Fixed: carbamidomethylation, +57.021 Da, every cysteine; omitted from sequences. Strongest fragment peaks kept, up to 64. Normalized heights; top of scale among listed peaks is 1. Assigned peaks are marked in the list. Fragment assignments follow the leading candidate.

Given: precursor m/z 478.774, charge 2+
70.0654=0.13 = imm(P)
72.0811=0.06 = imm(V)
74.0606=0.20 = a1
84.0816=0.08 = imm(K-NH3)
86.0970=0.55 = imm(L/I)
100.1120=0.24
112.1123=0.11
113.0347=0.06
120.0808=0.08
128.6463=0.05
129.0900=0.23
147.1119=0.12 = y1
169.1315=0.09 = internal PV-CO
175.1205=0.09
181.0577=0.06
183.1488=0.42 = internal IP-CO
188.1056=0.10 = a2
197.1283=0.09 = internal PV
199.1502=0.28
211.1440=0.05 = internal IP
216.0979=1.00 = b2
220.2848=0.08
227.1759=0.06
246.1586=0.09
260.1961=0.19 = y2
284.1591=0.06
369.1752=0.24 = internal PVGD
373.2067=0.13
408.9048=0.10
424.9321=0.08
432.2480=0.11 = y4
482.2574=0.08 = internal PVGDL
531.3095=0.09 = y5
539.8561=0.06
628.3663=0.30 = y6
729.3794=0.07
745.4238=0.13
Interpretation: TNIPVGDLK (99%)
Elemental formula: C42H73N11O14
Calculated mass: 955.5338 Da
From protein: ATP-dependent Clp protease ATP-binding subunit ClpE (clpE, P35594)
Observed mass: 955.533 Da
Stretches of unproven order: T1-N2, G6-D7

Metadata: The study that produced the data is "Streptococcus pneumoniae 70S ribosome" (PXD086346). Source species: Streptococcus pneumoniae TIGR4. Proteins were digested with trypsin. Recorded on Q Exactive HF.